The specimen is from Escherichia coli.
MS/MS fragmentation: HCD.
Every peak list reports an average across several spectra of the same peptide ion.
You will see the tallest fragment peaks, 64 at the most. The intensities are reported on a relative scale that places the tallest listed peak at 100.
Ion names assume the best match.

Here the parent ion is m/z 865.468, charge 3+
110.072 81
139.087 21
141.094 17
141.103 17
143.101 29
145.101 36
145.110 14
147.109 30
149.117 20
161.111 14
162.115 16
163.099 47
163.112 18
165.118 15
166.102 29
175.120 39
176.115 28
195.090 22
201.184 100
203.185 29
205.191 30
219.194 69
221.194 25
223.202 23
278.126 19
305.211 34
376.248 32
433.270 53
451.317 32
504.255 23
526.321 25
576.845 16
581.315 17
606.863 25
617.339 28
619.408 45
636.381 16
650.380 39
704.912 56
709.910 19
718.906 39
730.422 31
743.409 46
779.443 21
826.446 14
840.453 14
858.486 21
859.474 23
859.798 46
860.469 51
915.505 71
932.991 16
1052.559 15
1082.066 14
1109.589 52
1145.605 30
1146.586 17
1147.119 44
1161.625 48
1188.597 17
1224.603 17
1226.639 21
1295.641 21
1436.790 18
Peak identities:
* 175.120 = y1 +R
* 504.255 = y4 +NTN
* 617.339 = y5 +L
* 730.422 = y6 +L
* 858.486 = y7 +Q
* 915.505 = y8 +G
* 1052.559 = y9 +H
* 1109.589 = y10 +G
* 1224.603 = y11 +D
* 1295.641 = y12 +A
* 433.270 = b1 +[iTRAQ8plex]-Q
* 526.321 = b4++ +K[iTRAQ8plex]GE
* 576.845 = b5++ +T
* 650.380 = b6++ +F
* 743.409 = b8++ +AD
* 840.453 = b10++ +GH
* 932.991 = b12++ +GQ
* 859.474 = parent-H2O+++
* 859.798 = parent-NH3+++
* 110.072 = immonium H
* 305.211 = tag ion
Rank 1: [iTRAQ8plex]-QK[iTRAQ8plex]GETFADGHGQLLNTNR, 99%
Modified residues: an iTRAQ 8-plex tag on the N-terminus and an iTRAQ 8-plex tag on K2 | Calculated monoisotopic mass: 2593.3822 Da | Share of listed intensity explained: 36% | Bond coverage: 13 of 17 | Protein match: Respiratory nitrate reductase 1 alpha chain (narG, P09152) | Position in protein: 13-30 | Residues whose order the peaks leave open: K2-E4, N15-N17